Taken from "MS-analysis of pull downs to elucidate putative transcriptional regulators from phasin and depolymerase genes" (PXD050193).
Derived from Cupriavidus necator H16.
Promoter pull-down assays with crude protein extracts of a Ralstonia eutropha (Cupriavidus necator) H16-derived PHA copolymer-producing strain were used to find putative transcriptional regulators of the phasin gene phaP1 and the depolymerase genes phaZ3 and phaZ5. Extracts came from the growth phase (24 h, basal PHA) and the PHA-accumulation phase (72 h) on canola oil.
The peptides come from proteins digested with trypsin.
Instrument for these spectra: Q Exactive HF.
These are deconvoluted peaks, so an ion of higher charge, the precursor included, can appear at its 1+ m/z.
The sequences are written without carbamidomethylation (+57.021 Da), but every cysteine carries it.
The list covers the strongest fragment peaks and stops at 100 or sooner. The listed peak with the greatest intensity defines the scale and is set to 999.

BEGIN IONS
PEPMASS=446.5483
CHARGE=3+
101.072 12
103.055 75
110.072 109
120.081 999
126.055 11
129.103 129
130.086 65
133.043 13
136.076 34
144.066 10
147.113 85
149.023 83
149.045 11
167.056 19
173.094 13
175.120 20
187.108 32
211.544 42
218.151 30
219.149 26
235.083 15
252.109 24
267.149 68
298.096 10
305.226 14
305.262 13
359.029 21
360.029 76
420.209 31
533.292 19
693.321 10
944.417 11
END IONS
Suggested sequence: FFVNHCIN(+0.98)SAK
Assignment confidence: 0.95
Competing matches: -
Modifications: deamidation on N8 | Elemental formula: C60H88N16O17S | Monoisotopic mass: 1336.6234 Da | Intensity explained: 75% | Backbone bonds with an ion: 6 of 10 | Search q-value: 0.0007 | Protein: Membrane protein involved in colicin uptake (H16_A1430, Q0KBQ6) | Taxon: Cupriavidus necator | Neutral mass: 1336.623 Da
Peak labels: 120.081 (imm F) | 129.103 (y1-H2O) | 110.072 (imm H) | 147.113 (y1) | 267.149 (y5^2) | 130.086 (y1-NH3) | 420.209 (y4) | 218.151 (y2) | 252.109 (int. NH) | 533.292 (y5) | 133.043 (imm C(cam)) | 944.417 (y8) | 298.096 (int. HC) | 693.321 (y6)